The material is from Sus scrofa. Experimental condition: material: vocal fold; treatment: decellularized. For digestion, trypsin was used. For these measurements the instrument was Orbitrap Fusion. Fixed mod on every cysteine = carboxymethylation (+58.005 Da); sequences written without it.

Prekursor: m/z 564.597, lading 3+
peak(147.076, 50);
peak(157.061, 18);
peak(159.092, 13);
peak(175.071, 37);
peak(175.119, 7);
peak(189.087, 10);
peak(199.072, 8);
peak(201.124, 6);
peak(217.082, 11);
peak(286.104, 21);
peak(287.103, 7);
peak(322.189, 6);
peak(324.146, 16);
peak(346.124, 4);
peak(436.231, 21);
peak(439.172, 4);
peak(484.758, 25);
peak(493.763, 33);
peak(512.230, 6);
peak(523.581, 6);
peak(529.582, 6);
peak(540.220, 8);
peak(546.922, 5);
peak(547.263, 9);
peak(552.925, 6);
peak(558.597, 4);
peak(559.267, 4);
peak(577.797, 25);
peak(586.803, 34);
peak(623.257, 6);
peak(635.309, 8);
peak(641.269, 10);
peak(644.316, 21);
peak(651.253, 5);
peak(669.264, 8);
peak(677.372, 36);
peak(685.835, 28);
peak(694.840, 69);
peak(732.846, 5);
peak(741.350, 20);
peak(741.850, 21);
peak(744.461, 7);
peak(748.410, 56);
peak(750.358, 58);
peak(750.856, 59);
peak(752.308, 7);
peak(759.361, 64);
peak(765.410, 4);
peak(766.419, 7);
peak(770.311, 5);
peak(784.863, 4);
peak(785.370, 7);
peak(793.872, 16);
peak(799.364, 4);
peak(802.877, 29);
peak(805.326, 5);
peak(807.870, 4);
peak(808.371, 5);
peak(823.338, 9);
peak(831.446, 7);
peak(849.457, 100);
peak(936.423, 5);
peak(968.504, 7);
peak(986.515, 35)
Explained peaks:
a2 147.076
b2-H2O 157.061
imm. W 159.092
b2 175.071
y1 175.119
SE-CO internal 189.087
SE-H2O internal 199.072
SE internal 217.082
b3-H2O 286.104
y2 322.189
WH internal 324.146
ETD internal 346.124
y3 436.231
DWH internal 439.172
y8-H2O²⁺ 484.758
y8²⁺ 493.763
TDWH internal 540.220
y4-NH3 547.263
p-H2O³⁺ 558.597
y9-H2O²⁺ 577.797
y9²⁺ 586.803
y10-H2O²⁺ 635.309
y10²⁺ 644.316
y5 677.372
y11-H2O²⁺ 685.835
y11²⁺ 694.840
y6 748.410
y12-H2O²⁺ 750.358
y12-H2O²⁺ isotope 750.856
y12²⁺ 759.361
y13-H2O²⁺ 793.872
y13²⁺ 802.877
y7-H2O 831.446
y7 849.457
y8-H2O 968.504
y8 986.515
Shortlist:
1. SSETDWHTAIQNFR, confident, 99%
Formula: C73H106N22O25 | Matched intensity: 83% | Cleavages seen: 12 of 13 | Residues the ladder does not order: I10-Q11